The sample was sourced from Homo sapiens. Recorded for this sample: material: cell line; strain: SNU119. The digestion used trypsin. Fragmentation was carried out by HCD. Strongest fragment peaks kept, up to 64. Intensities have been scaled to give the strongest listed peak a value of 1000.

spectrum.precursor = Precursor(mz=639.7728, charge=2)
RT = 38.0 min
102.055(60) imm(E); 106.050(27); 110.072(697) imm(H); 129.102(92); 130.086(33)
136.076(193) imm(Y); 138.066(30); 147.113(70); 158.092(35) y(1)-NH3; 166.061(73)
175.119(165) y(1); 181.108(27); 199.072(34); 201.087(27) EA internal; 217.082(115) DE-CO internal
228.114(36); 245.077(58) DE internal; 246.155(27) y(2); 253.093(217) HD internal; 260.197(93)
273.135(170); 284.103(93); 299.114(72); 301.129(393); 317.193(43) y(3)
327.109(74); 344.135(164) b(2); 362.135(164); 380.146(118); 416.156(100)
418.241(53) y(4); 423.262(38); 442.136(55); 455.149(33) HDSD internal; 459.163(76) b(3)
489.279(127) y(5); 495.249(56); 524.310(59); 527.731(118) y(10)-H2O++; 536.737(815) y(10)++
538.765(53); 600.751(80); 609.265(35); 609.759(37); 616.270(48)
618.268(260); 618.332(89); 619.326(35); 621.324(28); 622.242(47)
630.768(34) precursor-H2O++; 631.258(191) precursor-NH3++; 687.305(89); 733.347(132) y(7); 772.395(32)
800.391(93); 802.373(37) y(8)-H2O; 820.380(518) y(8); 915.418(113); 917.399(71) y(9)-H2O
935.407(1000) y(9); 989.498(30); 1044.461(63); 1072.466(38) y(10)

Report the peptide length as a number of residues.
Residue count: 11.

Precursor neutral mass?
1277.531 Da; that is (m/z − 1.00728) times 2.

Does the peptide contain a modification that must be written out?
Reportable modification: yes; carbamylation on the N-terminus.

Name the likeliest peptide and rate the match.
1) [Carbamyl]-YHDSDEATAAR | 0.99

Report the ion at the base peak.
m/z: 935.407 | Ion: y(9) | Description: the last 9 residues (DSDEATAAR), charge 1+

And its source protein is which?
Deoxycytidylate deaminase (DCTD, P32321), residues 132 to 142.